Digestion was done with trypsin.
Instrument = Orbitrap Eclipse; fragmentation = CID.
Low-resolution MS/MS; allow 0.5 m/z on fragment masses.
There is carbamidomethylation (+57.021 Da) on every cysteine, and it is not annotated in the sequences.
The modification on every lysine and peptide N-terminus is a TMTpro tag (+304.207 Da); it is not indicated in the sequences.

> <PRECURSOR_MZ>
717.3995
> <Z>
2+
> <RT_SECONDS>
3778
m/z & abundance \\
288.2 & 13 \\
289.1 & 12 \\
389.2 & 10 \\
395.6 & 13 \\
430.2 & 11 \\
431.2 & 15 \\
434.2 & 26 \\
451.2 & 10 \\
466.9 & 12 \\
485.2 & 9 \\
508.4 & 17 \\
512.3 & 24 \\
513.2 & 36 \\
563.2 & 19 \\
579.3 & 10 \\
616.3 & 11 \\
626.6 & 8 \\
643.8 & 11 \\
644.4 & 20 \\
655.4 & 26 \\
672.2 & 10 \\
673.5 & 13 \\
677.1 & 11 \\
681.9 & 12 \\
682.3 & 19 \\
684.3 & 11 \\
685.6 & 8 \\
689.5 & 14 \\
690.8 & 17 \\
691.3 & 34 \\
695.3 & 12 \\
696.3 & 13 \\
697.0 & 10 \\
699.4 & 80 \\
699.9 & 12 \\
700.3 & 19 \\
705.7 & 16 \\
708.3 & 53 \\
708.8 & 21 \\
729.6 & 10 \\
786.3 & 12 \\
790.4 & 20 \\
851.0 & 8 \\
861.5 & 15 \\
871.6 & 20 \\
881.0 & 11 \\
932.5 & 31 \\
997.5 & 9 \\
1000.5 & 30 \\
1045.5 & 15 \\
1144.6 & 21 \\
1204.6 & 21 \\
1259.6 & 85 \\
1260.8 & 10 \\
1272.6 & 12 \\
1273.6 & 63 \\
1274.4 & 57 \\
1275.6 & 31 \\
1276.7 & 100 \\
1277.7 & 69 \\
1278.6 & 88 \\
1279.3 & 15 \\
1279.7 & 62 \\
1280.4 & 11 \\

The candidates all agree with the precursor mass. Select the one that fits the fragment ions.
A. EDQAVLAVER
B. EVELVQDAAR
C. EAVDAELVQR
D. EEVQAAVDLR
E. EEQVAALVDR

Option: E; peptide: EEQVAALVDR. Compare the matched b and y ions: 4 for A, 4 for B, 5 for C, 10 for D and 13 for E.

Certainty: 99%
Peak assignments:
389.2 → y(3)
644.4 → y(6)
871.6 → y(8)
1000.5 → y(9)
434.2 → b(1)
563.2 → b(2)
691.3 → b(3)
790.4 → b(4)
861.5 → b(5)
932.5 → b(6)
1045.5 → b(7)
1144.6 → b(8)
1259.6 → b(9)
485.2 → y(4)-NH3
708.3 → precursor-H2O++
1260.8 → b(9) isotope